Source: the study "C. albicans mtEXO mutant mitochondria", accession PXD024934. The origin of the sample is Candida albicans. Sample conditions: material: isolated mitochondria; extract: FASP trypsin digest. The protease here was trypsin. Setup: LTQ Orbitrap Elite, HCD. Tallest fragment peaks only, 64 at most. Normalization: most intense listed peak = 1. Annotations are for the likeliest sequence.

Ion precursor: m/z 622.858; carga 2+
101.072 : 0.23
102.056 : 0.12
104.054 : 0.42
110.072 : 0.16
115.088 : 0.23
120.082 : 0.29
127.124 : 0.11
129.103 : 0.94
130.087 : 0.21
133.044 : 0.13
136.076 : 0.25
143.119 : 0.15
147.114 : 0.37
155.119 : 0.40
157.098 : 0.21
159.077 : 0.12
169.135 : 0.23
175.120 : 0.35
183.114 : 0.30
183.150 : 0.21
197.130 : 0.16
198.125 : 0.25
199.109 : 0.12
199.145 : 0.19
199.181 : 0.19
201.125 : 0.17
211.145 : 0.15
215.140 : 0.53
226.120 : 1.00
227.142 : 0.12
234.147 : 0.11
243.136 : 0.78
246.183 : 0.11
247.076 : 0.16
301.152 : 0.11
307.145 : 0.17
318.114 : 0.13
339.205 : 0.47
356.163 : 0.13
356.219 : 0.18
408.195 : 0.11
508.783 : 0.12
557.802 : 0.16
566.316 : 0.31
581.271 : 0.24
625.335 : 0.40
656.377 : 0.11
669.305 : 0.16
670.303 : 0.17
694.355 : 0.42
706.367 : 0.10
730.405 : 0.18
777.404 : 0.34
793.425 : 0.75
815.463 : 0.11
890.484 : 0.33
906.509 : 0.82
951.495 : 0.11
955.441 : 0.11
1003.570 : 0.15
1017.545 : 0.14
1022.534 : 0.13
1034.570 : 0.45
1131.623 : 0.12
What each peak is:
m/z 175.120: y1
m/z 581.271: y4
m/z 694.355: y5
m/z 793.425: y6
m/z 906.509: y7
m/z 1034.570: y8
m/z 1131.623: y9
m/z 566.316: y9 2+
m/z 211.145: b2
m/z 339.205: b3
m/z 1017.545: y8-NH3
m/z 508.783: y8-H2O 2+
m/z 557.802: y9-NH3 2+
m/z 183.150: a2
m/z 101.072: immonium Q
m/z 102.056: immonium E
m/z 136.076: immonium Y
Leading candidate: IPQIVLNYER, firm, 99%
Molecular formula: C57H93N15O16 | Theoretical neutral mass: 1243.6925 Da | Share of listed intensity explained: 32% | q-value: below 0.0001 | Protein match: Cationic amino acid transporter (CAALFM_C305900WA, A0A1D8PKJ0) | Residues the ladder does not order: N7-E9